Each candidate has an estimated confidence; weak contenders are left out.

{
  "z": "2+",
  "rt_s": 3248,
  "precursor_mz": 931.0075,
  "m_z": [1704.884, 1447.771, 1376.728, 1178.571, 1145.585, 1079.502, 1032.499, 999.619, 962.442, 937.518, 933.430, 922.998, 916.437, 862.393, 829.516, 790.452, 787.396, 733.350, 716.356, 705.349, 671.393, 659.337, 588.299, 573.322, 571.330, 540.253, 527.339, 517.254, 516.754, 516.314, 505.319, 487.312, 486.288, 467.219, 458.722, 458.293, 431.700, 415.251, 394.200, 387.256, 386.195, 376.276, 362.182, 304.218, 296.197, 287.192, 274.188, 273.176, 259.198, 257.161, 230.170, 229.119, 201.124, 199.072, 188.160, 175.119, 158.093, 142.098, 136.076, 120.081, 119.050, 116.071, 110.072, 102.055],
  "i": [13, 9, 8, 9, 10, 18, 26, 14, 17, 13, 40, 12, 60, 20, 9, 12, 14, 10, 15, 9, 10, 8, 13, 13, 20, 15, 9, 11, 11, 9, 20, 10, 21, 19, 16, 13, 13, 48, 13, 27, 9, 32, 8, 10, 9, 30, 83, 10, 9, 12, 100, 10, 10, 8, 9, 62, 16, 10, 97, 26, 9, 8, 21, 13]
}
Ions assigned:
m/z 102.06: imm. E
m/z 158.09: y1-NH3+
m/z 175.12: y1+
m/z 230.17: tag ion
m/z 257.16: y2-NH3+
m/z 259.20: a1+
m/z 274.19: y2+
m/z 287.19: b1+
m/z 387.26: a2+
m/z 415.25: b2+
m/z 458.29: a3+
m/z 486.29: b3+
m/z 516.31: y4+
m/z 573.32: b4+
m/z 733.35: b5+
m/z 829.52: y7+
m/z 862.39: b6+
m/z 933.43: b7+
m/z 999.62: y9+
m/z 1032.50: b8+
m/z 1145.59: b9+
Proposed peptides:
#1 (tmt)-GQASC(cam)EAVLTVLEVR: 99%
Modified residues: a TMT 6/10/11-plex tag on the N-terminus and carbamidomethylation on C5
Molecular formula: C76[13C]4H138N21[15N]O26S
Cleavages seen: 12 of 14
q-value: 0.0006
From protein: Striated muscle-specific serine/threonine-protein kinase (Speg, Q62407)
Species: Mus musculus
Order taken from the database: T10-V11, L12-E13

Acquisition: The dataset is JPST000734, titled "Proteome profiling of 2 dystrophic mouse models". This one is from Mus musculus. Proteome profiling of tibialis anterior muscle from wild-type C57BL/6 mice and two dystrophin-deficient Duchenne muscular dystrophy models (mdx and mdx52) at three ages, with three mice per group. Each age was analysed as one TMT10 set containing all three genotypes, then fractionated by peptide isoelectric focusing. Recorded for this sample: strain: C57BL/6 background; material: tibialis anterior muscle; health: mixed: healthy and Duchenne muscular dystrophy models; time: 16 weeks of age; multiplexed genotypes: wild type, mdx, mdx52 (3 mice each); fraction: IEF fraction 48. Protein cleavage by trypsin. Fragmentation was carried out by HCD, with Q Exactive as the instrument.